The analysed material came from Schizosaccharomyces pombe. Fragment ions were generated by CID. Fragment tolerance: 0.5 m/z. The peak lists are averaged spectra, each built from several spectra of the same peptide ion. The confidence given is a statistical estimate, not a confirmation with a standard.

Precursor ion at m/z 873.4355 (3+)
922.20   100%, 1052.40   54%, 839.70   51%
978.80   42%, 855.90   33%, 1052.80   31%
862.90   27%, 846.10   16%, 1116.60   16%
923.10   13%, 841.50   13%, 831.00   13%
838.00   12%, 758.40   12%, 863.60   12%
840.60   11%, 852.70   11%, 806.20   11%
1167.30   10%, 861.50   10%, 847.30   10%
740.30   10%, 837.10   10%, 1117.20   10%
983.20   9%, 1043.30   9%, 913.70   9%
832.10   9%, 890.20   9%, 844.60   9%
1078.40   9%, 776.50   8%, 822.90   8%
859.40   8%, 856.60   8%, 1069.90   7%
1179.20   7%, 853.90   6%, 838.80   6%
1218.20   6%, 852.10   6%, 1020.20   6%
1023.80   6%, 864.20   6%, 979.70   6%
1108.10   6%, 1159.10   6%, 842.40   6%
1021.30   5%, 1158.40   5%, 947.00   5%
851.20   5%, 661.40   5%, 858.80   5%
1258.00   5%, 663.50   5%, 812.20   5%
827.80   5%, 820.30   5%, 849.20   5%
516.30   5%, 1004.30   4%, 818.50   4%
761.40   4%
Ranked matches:
1. SPTTEFLTPPLLVM(ox)NHFNQNSSK (prob. 0.90)
Molecular formula: C116H180N30O37S; Monoisotopic mass: 2617.2846 Da; Explained intensity: 35%; Species: Schizosaccharomyces pombe; Order not fixed by the main ion series: P2-T3, T8-P9, P10-L12, V13-K23
Labelled peaks: b5 at 516.30; y11++ at 661.40; b7-H2O at 758.40; b7 at 776.50; y14++ at 822.90; y22+++ at 844.60; b8-H2O at 859.40; y16++ at 922.20; y17++ at 978.80; y18++ at 1052.40; y19++ at 1116.60; y20++ at 1167.30